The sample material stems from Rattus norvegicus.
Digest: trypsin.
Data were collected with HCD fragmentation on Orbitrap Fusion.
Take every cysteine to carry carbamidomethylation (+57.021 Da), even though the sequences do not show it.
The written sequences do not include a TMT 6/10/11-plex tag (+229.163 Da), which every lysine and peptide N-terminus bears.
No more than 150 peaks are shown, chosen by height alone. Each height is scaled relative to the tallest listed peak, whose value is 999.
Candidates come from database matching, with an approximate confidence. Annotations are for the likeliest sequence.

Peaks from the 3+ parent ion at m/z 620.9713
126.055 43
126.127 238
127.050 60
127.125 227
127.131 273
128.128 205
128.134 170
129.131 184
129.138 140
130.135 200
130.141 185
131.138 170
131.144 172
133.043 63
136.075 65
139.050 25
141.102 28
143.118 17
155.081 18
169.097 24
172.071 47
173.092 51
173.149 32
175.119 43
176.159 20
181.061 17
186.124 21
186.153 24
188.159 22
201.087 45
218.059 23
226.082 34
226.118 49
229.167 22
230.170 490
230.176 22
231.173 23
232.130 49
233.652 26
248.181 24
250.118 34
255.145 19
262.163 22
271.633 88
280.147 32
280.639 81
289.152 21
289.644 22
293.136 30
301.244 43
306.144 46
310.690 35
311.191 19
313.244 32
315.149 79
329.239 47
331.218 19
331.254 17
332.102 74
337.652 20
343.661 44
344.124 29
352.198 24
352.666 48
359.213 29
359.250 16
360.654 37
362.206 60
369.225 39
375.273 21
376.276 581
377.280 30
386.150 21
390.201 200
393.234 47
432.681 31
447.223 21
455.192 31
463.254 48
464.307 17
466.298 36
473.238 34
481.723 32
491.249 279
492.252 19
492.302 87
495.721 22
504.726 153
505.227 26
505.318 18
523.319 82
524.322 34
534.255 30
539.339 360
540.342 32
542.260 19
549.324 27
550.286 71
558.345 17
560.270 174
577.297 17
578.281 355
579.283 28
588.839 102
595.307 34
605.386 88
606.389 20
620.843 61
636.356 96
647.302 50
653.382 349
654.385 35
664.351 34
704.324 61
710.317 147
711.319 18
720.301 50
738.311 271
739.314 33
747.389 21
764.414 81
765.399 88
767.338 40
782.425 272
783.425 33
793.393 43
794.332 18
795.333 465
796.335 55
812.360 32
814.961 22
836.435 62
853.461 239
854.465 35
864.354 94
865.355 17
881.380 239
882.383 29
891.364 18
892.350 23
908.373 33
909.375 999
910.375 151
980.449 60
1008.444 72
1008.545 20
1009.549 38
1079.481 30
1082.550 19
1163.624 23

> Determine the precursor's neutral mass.
Neutral mass = 3 × (m/z − 1.00728) = 1859.892 Da.

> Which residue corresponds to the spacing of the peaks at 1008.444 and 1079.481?
Gap 71.037: alanine (A), residue mass 71.037.

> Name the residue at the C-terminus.
K (lysine).

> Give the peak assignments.
y1 at 376.276, y2 at 539.339, y3 at 653.382, y4 at 782.425, y5 at 853.461, b1 at 390.201, b2 at 491.249, b3 at 578.281, b4 at 738.311, b5 at 795.333, b6 at 909.375, b7 at 1008.444, b8 at 1079.481, y1-NH3 at 359.250, y3-NH3 at 636.356, y4-H2O at 764.414, y4-NH3 at 765.399, y5-NH3 at 836.435, b2-H2O at 473.238, b3-H2O at 560.270, b4-H2O at 720.301, b6-H2O at 891.364, b6-NH3 at 892.350, a1 at 362.206, a2 at 463.254, a3 at 550.286, a4 at 710.317, a5 at 767.338, a6 at 881.380, a7 at 980.449, int(GN) at 172.071, int(AE-CO) at 173.092, int(AE) at 201.087, int(CG) at 218.059, int(CGN) at 332.102, imm. C(cam) at 133.043, imm. Y at 136.075, cleaved tag at 230.170, reporter ion at 126.127, reporter ion at 127.125, reporter ion at 127.131, reporter ion at 128.128, reporter ion at 128.134, reporter ion at 129.131, reporter ion at 129.138, reporter ion at 130.135, reporter ion at 130.141, reporter ion at 131.138, reporter ion at 131.144, cleaved tag isotope at 231.173, y1 isotope at 377.280, b2 isotope at 492.252, y2 isotope at 540.342, b3 isotope at 579.283, y3 isotope at 654.385, a4 isotope at 711.319, b4 isotope at 739.314, y4 isotope at 783.425, b5 isotope at 796.335, y5 isotope at 854.465, a6 isotope at 882.383, b6 isotope at 910.375

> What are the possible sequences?
  CTSCGNVAENYK (99%)